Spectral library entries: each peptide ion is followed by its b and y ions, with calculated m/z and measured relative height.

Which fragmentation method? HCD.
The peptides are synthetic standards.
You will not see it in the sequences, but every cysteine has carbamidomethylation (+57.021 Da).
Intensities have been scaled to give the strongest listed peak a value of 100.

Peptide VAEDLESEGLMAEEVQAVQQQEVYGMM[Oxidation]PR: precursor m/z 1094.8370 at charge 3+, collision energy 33
171.113	22	b2
175.119	25	y1
272.172	67	y2
300.155	14	b3
415.182	19	b4
419.207	59	y3
550.248	21	y4
607.269	88	y5
744.341	12	b7
770.332	100	y6
869.401	44	y7
873.384	11	b8
930.405	26	b9
998.443	56	y8
1043.489	42	b10
1126.502	36	y9
1174.530	28	b11
1254.561	27	y10
1382.619	33	y11
1481.688	23	y12
1552.725	13	y13

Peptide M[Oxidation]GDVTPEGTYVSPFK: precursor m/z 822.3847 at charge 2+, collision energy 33
147.113	22	y1
205.064	40	b2
294.181	6	y2
320.091	62	b3
391.234	21	y3
419.159	12	b4
421.226	4	y7^2
478.266	31	y4
520.207	7	b5
562.785	7	y10^2
577.334	8	y5
613.309	2	y11^2
740.398	6	y6
841.445	4	y7
898.467	15	y8
1027.510	6	y9
1124.562	100	y10
1225.610	33	y11
1324.678	11	y12
1496.727	2	y14

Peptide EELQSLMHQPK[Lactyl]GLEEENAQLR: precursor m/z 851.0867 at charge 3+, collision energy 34
175.119	69	y1
259.092	58	b2
288.203	16	y2
416.262	12	y3
487.299	11	y4
551.280	7	y9^2
597.285	27	b10^2
601.342	23	y5
700.351	12	b6
728.376	17	y12^2
730.384	20	y6
859.427	42	y7
860.934	8	y14^2
988.469	54	y8
1026.513	12	y17^2
1096.509	12	b9
1101.553	17	y9
1158.575	63	y10
1193.562	12	b10
1358.691	16	y11
1455.744	100	y12
1583.802	16	y13

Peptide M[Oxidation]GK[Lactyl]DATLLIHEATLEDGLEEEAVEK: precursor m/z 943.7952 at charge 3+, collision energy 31
147.113	61	y1
205.064	27	b2
276.155	35	y2
288.155	4	y5^2
296.126	14	b5^2
375.224	20	y3
405.180	100	b3
446.261	28	y4
459.734	3	b8^2
520.207	12	b4
575.304	25	y5
591.244	10	b5
649.326	26	b11^2
680.828	2	y12^2
684.845	10	b12^2
692.292	8	b6
704.346	27	y6
735.369	27	b13^2
791.911	4	b14^2
833.389	26	y7
856.432	6	b15^2
899.921	18	y16^2
913.946	7	b16^2
918.460	25	b8
942.456	15	b17^2
956.463	3	y17^2
1003.494	39	y9
1013.005	8	y18^2
1031.544	11	b9
1069.547	7	y19^2
1118.521	38	y10
1120.071	11	y20^2
1155.589	8	y21^2
1168.603	3	b10
1192.562	2	b21^2
1213.103	29	y22^2
1228.081	5	b22^2
1247.564	27	y11
1313.161	11	y23^2
1341.671	5	y24^2
1360.648	26	y12
1368.683	2	b12
1461.696	14	y13
1469.730	3	b13
1532.733	8	y14
1582.815	2	b14
1661.775	11	y15
1711.857	2	b15
1798.834	4	y16
1826.884	2	b16

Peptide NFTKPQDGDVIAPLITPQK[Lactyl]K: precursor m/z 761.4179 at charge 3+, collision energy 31
147.113	14	y1
246.134	2	b4^2
262.119	34	b2
347.229	21	y2
363.166	6	b3
475.287	4	y3
491.261	3	b4
498.808	36	y8^2
502.228	31	b9^2
534.327	10	y9^2
551.762	17	b10^2
572.340	73	y4
590.869	2	y10^2
608.304	5	b11^2
643.822	3	b12^2
673.388	49	y5
726.427	1	y13^2
786.472	39	y6
805.433	1	b15^2
831.400	9	b7
899.556	15	y7
996.609	100	y8
1003.448	46	b9
1011.068	2	y18^2
1067.646	19	y9
1068.570	1	b19^2
1084.602	2	y19^2
1102.516	38	b10
1180.730	7	y10
1215.600	11	b11
1286.638	12	b12
1394.825	1	y12

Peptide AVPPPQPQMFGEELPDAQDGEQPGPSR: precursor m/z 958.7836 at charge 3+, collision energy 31
171.113	8	b2
175.119	23	y1
268.166	9	b3
359.204	23	y3
365.218	4	b4
414.204	4	y8^2
416.225	13	y4
513.278	100	y5
590.330	10	b6
641.337	21	y6
677.305	38	y13^2
733.847	10	y14^2
770.379	5	y7
815.441	3	b8
827.401	38	y8
942.428	38	y9
946.482	11	b9
1030.455	2	y19^2
1070.486	7	y10
1093.550	13	b10
1094.484	1	y20^2
1141.523	22	y11
1150.571	4	b11
1255.566	2	y23^2
1256.550	7	y12
1279.614	1	b12
1304.093	3	y24^2
1352.619	25	y25^2
1353.603	71	y13
1408.657	3	b13
1466.687	5	y14
1521.741	5	b14
1781.794	1	y17
1804.857	1	b17
1928.862	1	y18

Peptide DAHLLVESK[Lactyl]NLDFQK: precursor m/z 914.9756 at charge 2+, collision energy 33
147.113	9	y1
187.071	1	b2
275.171	5	y2
324.130	100	b3
422.240	13	y3
437.214	55	b4
533.282	1	b9^2
537.267	12	y4
550.298	32	b5
590.796	1	y9^2
646.846	1	b11^2
649.367	13	b6
650.351	8	y5
764.394	8	y6
778.409	7	b7
821.944	3	y13^2
857.462	1	y14^2
865.441	3	b8
964.510	5	y7
1051.542	11	y8
1065.557	2	b9
1179.600	4	b10
1180.584	20	y9
1279.653	20	y10
1292.684	2	b11
1392.737	21	y11
1407.711	4	b12
1505.821	9	y12
1554.780	1	b13